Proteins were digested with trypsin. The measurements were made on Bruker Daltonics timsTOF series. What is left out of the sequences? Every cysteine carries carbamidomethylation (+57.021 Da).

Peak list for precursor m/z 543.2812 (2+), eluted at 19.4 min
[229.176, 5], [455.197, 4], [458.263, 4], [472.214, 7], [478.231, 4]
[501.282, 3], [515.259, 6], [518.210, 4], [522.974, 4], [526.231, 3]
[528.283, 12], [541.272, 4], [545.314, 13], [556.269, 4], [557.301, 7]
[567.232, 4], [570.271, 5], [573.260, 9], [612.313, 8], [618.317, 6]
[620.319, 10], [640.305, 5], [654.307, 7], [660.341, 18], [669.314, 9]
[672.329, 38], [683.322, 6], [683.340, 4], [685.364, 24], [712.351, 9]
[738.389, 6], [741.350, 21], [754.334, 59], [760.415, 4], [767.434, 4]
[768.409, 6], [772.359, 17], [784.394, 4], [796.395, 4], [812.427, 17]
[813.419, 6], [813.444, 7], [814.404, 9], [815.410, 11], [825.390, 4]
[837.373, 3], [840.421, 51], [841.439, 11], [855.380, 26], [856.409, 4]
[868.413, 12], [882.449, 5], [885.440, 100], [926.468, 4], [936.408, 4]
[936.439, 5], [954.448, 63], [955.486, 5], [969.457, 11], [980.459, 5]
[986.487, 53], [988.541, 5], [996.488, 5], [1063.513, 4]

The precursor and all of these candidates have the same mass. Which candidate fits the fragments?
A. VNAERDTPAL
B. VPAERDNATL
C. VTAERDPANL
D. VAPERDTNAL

VTAERDPANL, labeled C.

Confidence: 99%
Explained peaks: 685.364 [y6], 814.404 [y7 +E], 885.440 [y8 +A], 986.487 [y9 +T], 557.301 [b5], 672.329 [b6 +D], 840.421 [b8 +PA], 954.448 [b9 +N], 796.395 [y7-H2O], 868.413 [y8-NH3], 969.457 [y9-NH3], 936.439 [b9-H2O], 812.427 [a8], 926.468 [a9], 472.214 [int. AERD]